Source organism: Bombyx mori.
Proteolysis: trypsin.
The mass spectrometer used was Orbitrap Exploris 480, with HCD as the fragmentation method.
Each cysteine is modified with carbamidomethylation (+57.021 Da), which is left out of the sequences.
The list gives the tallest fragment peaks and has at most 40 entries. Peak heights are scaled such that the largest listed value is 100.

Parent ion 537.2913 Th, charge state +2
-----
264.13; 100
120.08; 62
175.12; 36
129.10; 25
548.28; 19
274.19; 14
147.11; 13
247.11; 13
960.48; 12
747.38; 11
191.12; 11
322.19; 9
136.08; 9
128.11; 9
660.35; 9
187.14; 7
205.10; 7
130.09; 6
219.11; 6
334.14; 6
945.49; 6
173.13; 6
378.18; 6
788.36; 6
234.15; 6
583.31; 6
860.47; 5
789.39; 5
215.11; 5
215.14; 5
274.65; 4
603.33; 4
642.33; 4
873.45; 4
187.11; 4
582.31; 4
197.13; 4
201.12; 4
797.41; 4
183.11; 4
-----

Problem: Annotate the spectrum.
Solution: {"y(1)": 147.11, "y(2)": 234.15, "y(6)": 642.33, "y(7)": 789.39, "y(9)": 945.49, "y(1)-18": 129.10, "y(1)-17": 130.09, "F immonium": 120.08}

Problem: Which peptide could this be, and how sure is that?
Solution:
#1 KGVFGGFFSK (99%)

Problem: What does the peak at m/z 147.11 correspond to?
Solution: m/z 147.11 = y(1); the last residue (K), charge 1+.

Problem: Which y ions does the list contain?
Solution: y1, y2, y6, y7 and y9.